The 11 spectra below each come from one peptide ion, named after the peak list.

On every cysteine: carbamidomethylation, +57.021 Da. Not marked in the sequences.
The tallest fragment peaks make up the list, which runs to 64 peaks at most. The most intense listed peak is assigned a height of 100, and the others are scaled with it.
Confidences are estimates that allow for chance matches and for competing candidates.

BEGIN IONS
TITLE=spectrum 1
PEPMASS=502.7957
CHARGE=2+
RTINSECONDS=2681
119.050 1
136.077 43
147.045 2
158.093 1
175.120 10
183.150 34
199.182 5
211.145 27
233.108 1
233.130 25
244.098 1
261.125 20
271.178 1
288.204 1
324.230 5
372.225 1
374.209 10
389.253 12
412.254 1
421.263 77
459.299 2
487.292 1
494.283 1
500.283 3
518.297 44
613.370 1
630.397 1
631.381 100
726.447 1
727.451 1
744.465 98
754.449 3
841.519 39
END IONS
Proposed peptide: YPLIQ[Deamidated]TLR (confidence 99%)
Intensity explained: 97%; Source protein: Chitotriosidase-1 (CHIT1, Q13231); Position in protein: 375-382
Identified fragments: 631.381 [y5], 744.465 [y6], 421.263 [y7(2+)], 518.297 [y4], 136.077 [imm Y], 841.519 [y7], 183.150 [internal-PL-28], 211.145 [internal-PL], 233.130 [a2], 261.125 [b2], 389.253 [y3], 374.209 [b3], 175.120 [y1], 324.230 [internal-PLI], 500.283 [y4-18], 459.299 [a4], 494.283 [p-17(2+)], 288.204 [y2], 613.370 [y5-18], 158.093 [y1-17], 487.292 [b4], 726.447 [y6-18], 372.225 [y3-17], 271.178 [y2-17], 412.254 [y7-18(2+)]

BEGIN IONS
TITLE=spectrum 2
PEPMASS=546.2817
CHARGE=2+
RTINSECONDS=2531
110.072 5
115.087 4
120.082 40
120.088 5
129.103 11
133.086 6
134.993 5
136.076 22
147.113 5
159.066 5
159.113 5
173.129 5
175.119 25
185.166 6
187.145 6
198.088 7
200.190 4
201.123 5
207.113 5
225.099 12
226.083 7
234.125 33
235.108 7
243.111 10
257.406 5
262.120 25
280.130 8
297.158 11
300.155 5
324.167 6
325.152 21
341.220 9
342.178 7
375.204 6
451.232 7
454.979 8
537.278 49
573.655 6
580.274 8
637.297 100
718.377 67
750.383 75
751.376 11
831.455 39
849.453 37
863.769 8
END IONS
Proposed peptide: QNVLGEFER (confidence 99%)
Intensity explained: 54%; Source protein: E3 ubiquitin-protein ligase TRIM11 (TRIM11, Q96F44); Position in protein: 176-184
Identified fragments: 637.297 [y5], 750.383 [y6], 537.278 [p-18(2+)], 120.082 [imm F], 849.453 [y7], 175.119 [y1], 325.152 [b3-17], 225.099 [b2-18], 243.111 [b2], 580.274 [y4], 226.083 [b2-17], 451.232 [y3], 342.178 [b3], 324.167 [b3-18], 300.155 [internal-LGE]

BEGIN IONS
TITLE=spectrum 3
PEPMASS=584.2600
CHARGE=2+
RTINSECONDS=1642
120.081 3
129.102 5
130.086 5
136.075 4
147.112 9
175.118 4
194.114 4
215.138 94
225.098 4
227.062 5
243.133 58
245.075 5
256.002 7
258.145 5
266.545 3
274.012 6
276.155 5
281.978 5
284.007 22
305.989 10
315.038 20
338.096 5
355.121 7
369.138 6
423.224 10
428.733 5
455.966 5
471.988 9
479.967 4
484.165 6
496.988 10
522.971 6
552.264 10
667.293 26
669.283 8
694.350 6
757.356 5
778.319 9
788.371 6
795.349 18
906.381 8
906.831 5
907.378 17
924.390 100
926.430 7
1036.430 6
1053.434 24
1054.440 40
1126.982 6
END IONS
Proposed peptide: LEEQDEFEK isolated at M+1 (confidence 90%)
Intensity explained: 69%; Source protein: Phosphatidylinositol-3-phosphatase SAC1 (SACM1L, Q9NTJ5); Position in protein: 424-432
Identified fragments: 924.390 [y7], 215.138 [a2], 243.133 [b2], 1054.440 [y8+i], 667.293 [y5], 1053.434 [y8], 795.349 [y6], 907.378 [y7-18+i], 552.264 [y4], 423.224 [y3], 147.112 [y1], 778.319 [y6-17], 906.381 [y7-18], 130.086 [y1-17], 129.102 [y1-18], 258.145 [y2-18], 276.155 [y2], 245.075 [internal-DE], 120.081 [imm F]

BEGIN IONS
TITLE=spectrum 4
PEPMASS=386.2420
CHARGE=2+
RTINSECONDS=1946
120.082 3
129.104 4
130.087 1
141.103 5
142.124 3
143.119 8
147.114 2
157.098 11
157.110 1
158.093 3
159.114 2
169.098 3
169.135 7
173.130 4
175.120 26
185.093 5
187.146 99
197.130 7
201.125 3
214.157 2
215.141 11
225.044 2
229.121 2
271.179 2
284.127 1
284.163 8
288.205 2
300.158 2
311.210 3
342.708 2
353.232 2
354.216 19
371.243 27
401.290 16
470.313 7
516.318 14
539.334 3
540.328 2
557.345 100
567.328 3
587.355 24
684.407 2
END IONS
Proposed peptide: TLSVPVR (confidence 98%)
Intensity explained: 71%; Source protein: Serine protease 33 (PRSS33, Q8NF86); Position in protein: 104-110
Identified fragments: 557.345 [y5], 187.146 [a2], 371.243 [y3], 175.120 [y1], 354.216 [y3-17], 215.141 [b2], 284.163 [b3-18], 197.130 [b2-18], 470.313 [y4], 173.130 [internal-LS-28], 158.093 [y1-17], 539.334 [y5-18], 201.125 [internal-LS], 353.232 [y3-18], 157.110 [y1-18]

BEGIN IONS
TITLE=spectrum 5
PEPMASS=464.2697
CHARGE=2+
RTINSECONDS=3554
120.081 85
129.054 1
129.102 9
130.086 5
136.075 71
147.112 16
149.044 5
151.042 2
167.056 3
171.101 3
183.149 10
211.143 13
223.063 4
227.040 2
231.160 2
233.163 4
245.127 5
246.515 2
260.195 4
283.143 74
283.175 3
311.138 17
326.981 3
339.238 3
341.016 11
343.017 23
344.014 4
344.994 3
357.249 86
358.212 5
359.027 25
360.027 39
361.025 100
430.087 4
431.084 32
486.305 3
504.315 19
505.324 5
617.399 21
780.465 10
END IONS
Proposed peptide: FYLFPLK (confidence 99%)
Intensity explained: 62%; Source protein: Taste receptor type 2 member 60 (TAS2R60, P59551); Position in protein: 192-198
Identified fragments: 357.249 [y3], 120.081 [imm F], 283.143 [a2], 136.075 [imm Y], 617.399 [y5], 504.315 [y4], 311.138 [b2], 147.112 [y1], 211.143 [internal-PL], 183.149 [internal-PL-28], 780.465 [y6], 129.102 [y1-18], 245.127 [internal-FP], 358.212 [internal-LFP], 130.086 [y1-17], 260.195 [y2], 339.238 [y3-18], 486.305 [y4-18]

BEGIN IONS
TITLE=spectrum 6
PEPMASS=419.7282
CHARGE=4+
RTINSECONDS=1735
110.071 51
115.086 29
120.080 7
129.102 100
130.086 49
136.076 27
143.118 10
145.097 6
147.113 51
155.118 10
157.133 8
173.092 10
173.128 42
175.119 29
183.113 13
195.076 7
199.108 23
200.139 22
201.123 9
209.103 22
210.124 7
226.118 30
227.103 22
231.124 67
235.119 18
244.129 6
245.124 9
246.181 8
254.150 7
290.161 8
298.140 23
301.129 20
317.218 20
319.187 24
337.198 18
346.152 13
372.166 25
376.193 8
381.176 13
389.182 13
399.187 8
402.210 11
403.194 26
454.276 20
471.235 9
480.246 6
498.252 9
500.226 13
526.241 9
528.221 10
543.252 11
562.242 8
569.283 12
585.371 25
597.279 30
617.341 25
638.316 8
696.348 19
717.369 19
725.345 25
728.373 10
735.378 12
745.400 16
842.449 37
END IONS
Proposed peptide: AKHPEATVPQYHAVK (confidence 99%)
Intensity explained: 54%; Source protein: Integrin alpha-7 (ITGA7, Q13683); Position in protein: 1112-1126
Identified fragments: 129.102 [y1-18], 110.071 [imm H], 147.113 [y1], 130.086 [y1-17], 842.449 [y7], 597.279 [internal-PQYHA], 136.076 [imm Y], 617.341 [y5], 372.166 [internal-YHA], 319.187 [b3-18], 298.140 [internal-PEA], 200.139 [b2], 454.276 [y4], 317.218 [y3], 717.369 [b7-18], 696.348 [internal-PQYHAV], 337.198 [b3], 745.400 [y6], 183.113 [b2-17], 389.182 [internal-PQY], 500.226 [internal-QYHA], 735.378 [b7], 728.373 [y6-17], 498.252 [internal-PEATV], 471.235 [internal-YHAV], 526.241 [internal-PQYH], 399.187 [internal-PEAT], 246.181 [y2]

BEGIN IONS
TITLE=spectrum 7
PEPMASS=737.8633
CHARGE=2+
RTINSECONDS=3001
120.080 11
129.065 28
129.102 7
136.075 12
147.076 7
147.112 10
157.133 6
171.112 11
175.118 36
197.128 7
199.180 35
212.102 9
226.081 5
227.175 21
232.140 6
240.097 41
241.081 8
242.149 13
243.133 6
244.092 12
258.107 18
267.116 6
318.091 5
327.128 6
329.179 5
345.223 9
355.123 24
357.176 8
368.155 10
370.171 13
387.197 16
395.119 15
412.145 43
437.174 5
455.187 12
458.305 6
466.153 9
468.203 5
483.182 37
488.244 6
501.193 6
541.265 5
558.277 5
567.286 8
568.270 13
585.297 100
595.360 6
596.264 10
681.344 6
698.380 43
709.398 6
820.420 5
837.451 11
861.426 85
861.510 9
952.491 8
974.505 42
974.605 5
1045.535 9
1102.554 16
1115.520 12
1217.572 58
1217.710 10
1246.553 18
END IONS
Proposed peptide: EQN[Deamidated]GAIYLPTPDR (confidence 99%)
Intensity explained: 48%; Source protein: Major histocompatibility complex class I-related protein 1 (MR1, Q95460); Position in protein: 329-341
Identified fragments: 585.297 [y5], 698.380 [y6], 412.145 [b4-18], 240.097 [b2-18], 483.182 [b5-18], 175.118 [y1], 129.065 [internal-GA], 355.123 [b3-18], 258.107 [b2], 387.197 [y3], 568.270 [y5-17], 370.171 [y3-17], 242.149 [internal-GAI], 244.092 [internal-QN[Deamidated]], 136.075 [imm Y], 596.264 [b6-18], 241.081 [b2-17], 357.176 [internal-N[Deamidated]GAI], 567.286 [y5-18], 501.193 [b5], 488.244 [y4]

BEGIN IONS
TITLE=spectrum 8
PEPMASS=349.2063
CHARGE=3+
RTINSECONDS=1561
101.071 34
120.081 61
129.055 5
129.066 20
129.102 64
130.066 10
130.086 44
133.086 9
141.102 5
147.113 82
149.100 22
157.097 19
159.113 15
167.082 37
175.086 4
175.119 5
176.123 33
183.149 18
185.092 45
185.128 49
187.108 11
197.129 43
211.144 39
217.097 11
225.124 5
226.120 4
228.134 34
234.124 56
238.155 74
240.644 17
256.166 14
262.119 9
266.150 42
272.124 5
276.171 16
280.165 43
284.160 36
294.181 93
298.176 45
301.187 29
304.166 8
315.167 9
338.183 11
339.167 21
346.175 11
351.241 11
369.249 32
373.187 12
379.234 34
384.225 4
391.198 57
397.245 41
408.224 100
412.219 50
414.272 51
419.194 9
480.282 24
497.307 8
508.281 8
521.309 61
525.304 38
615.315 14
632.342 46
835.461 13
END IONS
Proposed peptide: IPSVQINFK (confidence 98%)
Intensity explained: 71%; Source protein: Apolipoprotein B-100 (APOB, P04114); Position in protein: 2626-2634
Identified fragments: 408.224 [y3], 294.181 [y2], 147.113 [y1], 129.102 [y1-18], 521.309 [y4], 120.081 [imm F], 391.198 [y3-17], 234.124 [internal-NF-28], 412.219 [internal-PSVQ], 632.342 [y5-17], 185.092 [internal-PS], 298.176 [b3], 130.086 [y1-17], 280.165 [b3-18], 266.150 [internal-PSV-18], 397.245 [b4], 211.144 [b2], 525.304 [b5], 167.082 [internal-PS-18], 284.160 [internal-PSV], 101.071 [imm Q], 379.234 [b4-18], 228.134 [internal-VQ], 369.249 [a4], 157.097 [internal-PS-28], 183.149 [a2], 276.171 [y2-18], 159.113 [internal-SV-28], 835.461 [y7], 187.108 [internal-SV], 262.119 [internal-NF], 315.167 [internal-SVQ], 497.307 [a5], 508.281 [b5-17]

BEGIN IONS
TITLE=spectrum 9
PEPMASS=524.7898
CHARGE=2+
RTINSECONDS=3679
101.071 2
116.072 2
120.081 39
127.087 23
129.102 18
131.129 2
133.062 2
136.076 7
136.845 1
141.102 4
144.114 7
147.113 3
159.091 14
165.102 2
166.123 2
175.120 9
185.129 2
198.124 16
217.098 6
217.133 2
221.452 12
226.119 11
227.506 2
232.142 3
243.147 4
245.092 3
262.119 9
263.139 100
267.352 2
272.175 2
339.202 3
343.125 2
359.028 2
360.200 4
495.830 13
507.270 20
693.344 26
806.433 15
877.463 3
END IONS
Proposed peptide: [Carbamyl]-KALWFQGR (confidence 99%)
Intensity explained: 41%; Source protein: Matrin-3 (MATR3, P43243); Position in protein: 555-562
Identified fragments: 120.081 [imm F], 693.344 [y5], 507.270 [y4], 806.433 [y6], 159.091 [imm W], 226.119 [b2-17], 175.120 [y1], 144.114 [a1], 360.200 [y3], 243.147 [b2], 877.463 [y7], 339.202 [b3-17], 232.142 [y2], 185.129 [internal-AL], 101.071 [imm Q]

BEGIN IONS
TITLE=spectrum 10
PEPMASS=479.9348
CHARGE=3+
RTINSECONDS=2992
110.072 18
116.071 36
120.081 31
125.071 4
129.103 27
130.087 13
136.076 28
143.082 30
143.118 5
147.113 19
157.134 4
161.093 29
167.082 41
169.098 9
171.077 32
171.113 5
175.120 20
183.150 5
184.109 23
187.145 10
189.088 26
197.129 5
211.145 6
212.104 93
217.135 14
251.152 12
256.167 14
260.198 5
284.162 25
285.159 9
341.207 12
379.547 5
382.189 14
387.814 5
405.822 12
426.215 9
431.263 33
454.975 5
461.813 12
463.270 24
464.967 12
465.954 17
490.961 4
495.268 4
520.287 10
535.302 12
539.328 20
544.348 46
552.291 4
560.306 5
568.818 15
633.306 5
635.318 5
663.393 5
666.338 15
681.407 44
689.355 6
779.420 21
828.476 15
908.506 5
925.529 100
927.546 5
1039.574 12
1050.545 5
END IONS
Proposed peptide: STLPNPFHLGNLK (confidence 99%)
Intensity explained: 66%; Source protein: Protein inturned (INTU, Q9ULD6); Position in protein: 763-775
Identified fragments: 925.529 [y8], 212.104 [internal-PN], 544.348 [y5], 681.407 [y6], 431.263 [y4], 171.077 [b2-18], 120.081 [imm F], 161.093 [a2], 129.103 [y1-18], 189.088 [b2], 284.162 [b3-18], 463.270 [y8(2+)], 184.109 [internal-PN-28], 147.113 [y1], 110.072 [imm H], 568.818 [y10(2+)], 828.476 [y7], 666.338 [internal-PFHLGN], 382.189 [internal-PFH], 130.087 [y1-17], 341.207 [y6(2+)], 1039.574 [y9], 251.152 [internal-HL], 520.287 [y9(2+)], 285.159 [internal-LGN], 211.145 [internal-LP], 560.306 [y10-17(2+)], 908.506 [y8-17], 171.113 [internal-LG], 183.150 [internal-LP-28], 143.118 [internal-LG-28], 379.547 [y10(3+)], 260.198 [y2], 495.268 [b9-18(2+)]

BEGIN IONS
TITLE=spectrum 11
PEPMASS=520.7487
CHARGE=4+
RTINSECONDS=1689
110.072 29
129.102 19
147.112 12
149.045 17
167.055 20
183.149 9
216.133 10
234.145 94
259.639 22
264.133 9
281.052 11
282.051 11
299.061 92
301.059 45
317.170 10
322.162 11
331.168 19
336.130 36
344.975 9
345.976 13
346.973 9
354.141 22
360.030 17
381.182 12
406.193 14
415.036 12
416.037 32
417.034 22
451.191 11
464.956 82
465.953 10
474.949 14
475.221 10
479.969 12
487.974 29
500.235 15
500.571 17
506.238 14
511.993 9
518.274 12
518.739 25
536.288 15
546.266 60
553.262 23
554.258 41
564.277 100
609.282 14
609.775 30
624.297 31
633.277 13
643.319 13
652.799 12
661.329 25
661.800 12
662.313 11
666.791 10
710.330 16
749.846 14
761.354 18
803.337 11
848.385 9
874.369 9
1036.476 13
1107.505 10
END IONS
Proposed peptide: ESHPLPPSQASTSHAFGDSK (confidence 99%)
Intensity explained: 55%; Source protein: Lebercilin-like protein (LCA5L, O95447); Position in protein: 630-649
Identified fragments: 564.277 [b5], 234.145 [y2], 546.266 [b5-18], 554.258 [y11(2+)], 336.130 [b3-18], 624.297 [y6], 609.775 [y12-17(2+)], 110.072 [imm H], 518.739 [y10(2+)], 661.329 [b6], 553.262 [y5], 354.141 [b3], 331.168 [b6(2+)], 129.102 [y1-18], 761.354 [y7], 710.330 [y14(2+)], 609.282 [y12-18(2+)], 406.193 [y4], 506.238 [y15(3+)], 749.846 [y15-18(2+)], 643.319 [b6-18], 1036.476 [y10], 652.799 [y13-18(2+)], 147.112 [y1], 661.800 [y13(2+)], 381.182 [y7(2+)], 322.162 [b6-18(2+)], 451.191 [b4], 475.221 [y9(2+)], 1107.505 [y11], 216.133 [y2-18], 848.385 [y8]

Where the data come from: In terms of species, the sample is from Homo sapiens. Proteolysis was carried out with trypsin. Spectra were acquired by HCD fragmentation.